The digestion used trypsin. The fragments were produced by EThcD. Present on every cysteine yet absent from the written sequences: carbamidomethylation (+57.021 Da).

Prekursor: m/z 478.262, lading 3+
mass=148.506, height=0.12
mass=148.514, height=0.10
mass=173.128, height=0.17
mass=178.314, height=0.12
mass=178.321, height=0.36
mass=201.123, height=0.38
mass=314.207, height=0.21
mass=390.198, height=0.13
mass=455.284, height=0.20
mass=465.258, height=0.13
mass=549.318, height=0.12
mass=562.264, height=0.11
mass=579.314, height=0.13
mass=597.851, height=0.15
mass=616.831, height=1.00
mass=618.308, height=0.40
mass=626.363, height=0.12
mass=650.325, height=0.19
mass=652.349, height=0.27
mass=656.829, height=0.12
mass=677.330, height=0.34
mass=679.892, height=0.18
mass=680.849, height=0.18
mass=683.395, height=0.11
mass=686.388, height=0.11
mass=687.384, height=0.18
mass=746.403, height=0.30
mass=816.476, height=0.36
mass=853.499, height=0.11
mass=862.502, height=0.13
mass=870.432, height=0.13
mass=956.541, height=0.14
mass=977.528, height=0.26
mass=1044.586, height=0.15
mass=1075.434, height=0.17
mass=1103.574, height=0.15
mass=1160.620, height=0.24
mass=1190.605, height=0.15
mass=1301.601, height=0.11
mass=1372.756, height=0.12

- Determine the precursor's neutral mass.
  A neutral mass of 1431.764 Da follows from (m/z − 1.00728) × 3.

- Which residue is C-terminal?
  The residue is lysine (K).

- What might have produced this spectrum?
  {"SLGDLDKLPM(ox)SLK": 0.99}

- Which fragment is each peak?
  173.128 → a2+
201.123 → b2+
390.198 → c4+
465.258 → y8-H2O++
579.314 → y10-H2O++
616.831 → y11++
618.308 → c6+
652.349 → c12++
686.388 → y6-H2O+
746.403 → c7+
816.476 → z7+
956.541 → c9+
1044.586 → z9+
1103.574 → c10+
1160.620 → z10+H+
1190.605 → c11+